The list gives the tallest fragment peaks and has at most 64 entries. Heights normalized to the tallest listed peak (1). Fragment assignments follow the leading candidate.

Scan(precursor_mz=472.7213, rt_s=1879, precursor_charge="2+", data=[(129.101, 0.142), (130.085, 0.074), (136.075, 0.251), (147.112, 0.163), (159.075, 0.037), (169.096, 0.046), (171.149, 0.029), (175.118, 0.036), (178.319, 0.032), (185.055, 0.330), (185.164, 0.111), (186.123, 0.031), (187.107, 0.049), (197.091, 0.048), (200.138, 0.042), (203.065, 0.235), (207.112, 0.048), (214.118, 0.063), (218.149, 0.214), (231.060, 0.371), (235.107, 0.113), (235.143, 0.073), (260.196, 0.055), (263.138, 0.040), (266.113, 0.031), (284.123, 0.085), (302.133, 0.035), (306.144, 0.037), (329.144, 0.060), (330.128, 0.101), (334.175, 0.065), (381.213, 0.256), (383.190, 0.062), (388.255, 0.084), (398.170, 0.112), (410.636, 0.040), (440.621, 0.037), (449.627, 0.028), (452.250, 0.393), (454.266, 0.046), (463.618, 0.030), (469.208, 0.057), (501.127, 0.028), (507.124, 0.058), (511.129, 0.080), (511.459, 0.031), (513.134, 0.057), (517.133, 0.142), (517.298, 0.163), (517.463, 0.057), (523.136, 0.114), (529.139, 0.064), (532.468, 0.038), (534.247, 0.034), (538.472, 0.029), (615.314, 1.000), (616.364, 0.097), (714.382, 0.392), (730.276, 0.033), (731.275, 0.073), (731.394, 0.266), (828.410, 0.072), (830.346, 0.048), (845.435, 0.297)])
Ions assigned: y1-18 (129.101), y1-17 (130.085), imm. Y (136.075), y1 (147.112), y2-18 (200.138), a2 (203.065), YA-28 internal (207.112), y2 (218.149), b2 (231.060), YA internal (235.107), VY-28 internal (235.143), VY internal (263.138), a3 (302.133), AYA internal (306.144), b3 (330.128), VYA internal (334.175), y3 (381.213), YAY internal (398.170), y4 (452.250), YAYA internal (469.208), y5 (615.314), y6 (714.382)
Top hit: DDVYAYAK (confidence 0.99)
Calculated monoisotopic mass: 943.4287 Da; Backbone bonds with an ion: 6 of 7; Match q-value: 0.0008
Probable second peptide in the scan: VNDVEGALK (2+), giving b2 (214.118), y2 (260.196), b3 (329.144), y4 (388.255), y5 (517.298), y6 (616.364), y7 (731.394), y8 (845.435)

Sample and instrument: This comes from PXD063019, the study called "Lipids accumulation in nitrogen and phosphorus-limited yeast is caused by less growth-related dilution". Organisms in this study: Yarrowia lipolytica and Rhodotorula toruloides. Experimental condition: strain: IFO0880; material: cells; method: label-free data-dependent acquisition, Orbitrap Fusion Lumos. Protease used: trypsin. Fragmented using HCD.